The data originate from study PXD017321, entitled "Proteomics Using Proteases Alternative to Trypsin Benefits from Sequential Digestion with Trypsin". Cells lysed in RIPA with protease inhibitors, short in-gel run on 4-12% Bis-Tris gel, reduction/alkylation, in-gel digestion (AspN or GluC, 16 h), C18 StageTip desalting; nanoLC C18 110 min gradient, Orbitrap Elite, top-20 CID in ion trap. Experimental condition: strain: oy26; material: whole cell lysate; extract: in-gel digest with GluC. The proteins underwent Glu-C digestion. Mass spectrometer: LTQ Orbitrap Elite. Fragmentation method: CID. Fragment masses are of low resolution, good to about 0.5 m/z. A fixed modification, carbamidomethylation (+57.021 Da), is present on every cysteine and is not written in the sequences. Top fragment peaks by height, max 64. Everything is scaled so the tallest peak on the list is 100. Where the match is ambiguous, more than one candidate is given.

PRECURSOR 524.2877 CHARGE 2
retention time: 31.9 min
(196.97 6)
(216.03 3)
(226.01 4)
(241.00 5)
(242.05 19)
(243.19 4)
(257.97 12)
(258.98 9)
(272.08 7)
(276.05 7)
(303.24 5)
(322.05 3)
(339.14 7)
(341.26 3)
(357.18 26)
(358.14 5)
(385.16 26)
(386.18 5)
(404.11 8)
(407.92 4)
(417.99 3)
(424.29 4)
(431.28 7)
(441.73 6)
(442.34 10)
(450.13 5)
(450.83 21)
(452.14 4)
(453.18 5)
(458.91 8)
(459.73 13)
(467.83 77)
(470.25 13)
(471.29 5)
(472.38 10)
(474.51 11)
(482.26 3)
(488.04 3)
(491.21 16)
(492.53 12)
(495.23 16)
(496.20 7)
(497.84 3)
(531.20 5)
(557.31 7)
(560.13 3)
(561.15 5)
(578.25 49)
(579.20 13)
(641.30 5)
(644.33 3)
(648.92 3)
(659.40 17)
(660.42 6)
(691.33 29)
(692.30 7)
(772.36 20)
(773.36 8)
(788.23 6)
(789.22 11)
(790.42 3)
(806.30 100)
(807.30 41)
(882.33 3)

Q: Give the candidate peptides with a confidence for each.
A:
  IKDISSKQE (99%)

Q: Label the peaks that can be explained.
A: 276.05 (y2 +QE), 404.11 (y3 +K), 491.21 (y4 +S), 578.25 (y5 +S), 691.33 (y6 +I), 806.30 (y7 +D), 467.83 (y8^2 +K), 242.05 (b2 +IK), 357.18 (b3 +D), 470.25 (b4 +I), 557.31 (b5 +S), 644.33 (b6 +S), 772.36 (b7 +K), 450.83 (b8^2 +Q), 339.14 (b3-H2O), 453.18 (b4-NH3), 358.14 (b3+i), 471.29 (b4+i), 579.20 (y5+i), 692.30 (y6+i), 773.36 (b7+i), 807.30 (y7+i)